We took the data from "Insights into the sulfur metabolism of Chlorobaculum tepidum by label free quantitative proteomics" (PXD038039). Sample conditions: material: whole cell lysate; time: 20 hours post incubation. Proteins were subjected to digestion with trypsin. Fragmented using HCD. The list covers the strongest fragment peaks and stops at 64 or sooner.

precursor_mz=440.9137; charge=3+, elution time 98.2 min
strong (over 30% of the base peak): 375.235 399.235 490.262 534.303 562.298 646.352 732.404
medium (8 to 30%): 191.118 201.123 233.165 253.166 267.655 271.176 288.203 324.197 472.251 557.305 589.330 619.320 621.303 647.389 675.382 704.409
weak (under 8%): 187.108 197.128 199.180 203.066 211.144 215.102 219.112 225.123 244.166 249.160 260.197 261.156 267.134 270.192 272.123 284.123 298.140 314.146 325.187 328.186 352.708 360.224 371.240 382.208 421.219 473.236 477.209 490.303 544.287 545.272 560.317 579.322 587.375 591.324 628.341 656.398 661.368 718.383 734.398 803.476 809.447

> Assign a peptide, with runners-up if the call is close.
IREYIGVDSLR [99%]

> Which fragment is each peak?
288.203 is y2, 375.235 is y3, 490.262 is y4, 589.330 is y5, 646.352 is y6, 270.192 is b2, 399.235 is b3, 562.298 is b4, 675.382 is b5, 732.404 is b6, 271.176 is y2-NH3, 472.251 is y4-H2O, 473.236 is y4-NH3, 628.341 is y6-H2O, 253.166 is b2-NH3, 382.208 is b3-NH3, 191.118 is b3-H2O 2+, 544.287 is b4-H2O, 545.272 is b4-NH3, 371.240 is a3, 534.303 is a4, 647.389 is a5, 704.409 is a6, 187.108 is internal VD-CO, 201.123 is internal SL, 203.066 is internal DS, 215.102 is internal VD, 272.123 is internal GVD

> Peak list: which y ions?
y2, y3, y4, y5 and y6.